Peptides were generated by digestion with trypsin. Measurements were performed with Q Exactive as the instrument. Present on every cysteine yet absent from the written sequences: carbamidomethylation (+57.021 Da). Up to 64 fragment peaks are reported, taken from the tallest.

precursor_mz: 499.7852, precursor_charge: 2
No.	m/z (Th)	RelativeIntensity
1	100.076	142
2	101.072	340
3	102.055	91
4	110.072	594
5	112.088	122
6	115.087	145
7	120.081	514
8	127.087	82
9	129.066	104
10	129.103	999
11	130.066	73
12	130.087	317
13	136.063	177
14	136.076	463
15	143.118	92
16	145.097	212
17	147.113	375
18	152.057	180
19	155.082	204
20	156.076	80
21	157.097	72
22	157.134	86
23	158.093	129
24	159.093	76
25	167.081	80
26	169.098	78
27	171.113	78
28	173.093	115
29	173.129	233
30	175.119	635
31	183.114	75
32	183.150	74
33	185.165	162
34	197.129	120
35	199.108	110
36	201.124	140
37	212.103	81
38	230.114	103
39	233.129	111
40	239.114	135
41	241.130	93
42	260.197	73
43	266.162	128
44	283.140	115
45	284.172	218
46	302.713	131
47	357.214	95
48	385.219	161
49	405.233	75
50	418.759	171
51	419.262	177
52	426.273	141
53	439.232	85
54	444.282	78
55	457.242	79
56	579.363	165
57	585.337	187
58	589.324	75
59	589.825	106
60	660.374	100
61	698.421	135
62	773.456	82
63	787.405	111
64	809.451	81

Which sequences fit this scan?
ATQLSLTHK
P(correct): 0.99

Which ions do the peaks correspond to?
  129.103 y1-18
  110.072 Imm-H
  147.113 y1
  101.072 Imm-Q
  130.087 y1-17
  284.172 y2
  145.097 a2
  155.082 b2-18
  585.337 y5
  385.219 y3
  698.421 y6
  266.162 y2-18
  283.140 b3-18
  173.093 b2
  439.232 internal-SLTH
  809.451 y7-17
  405.233 y7-17^2+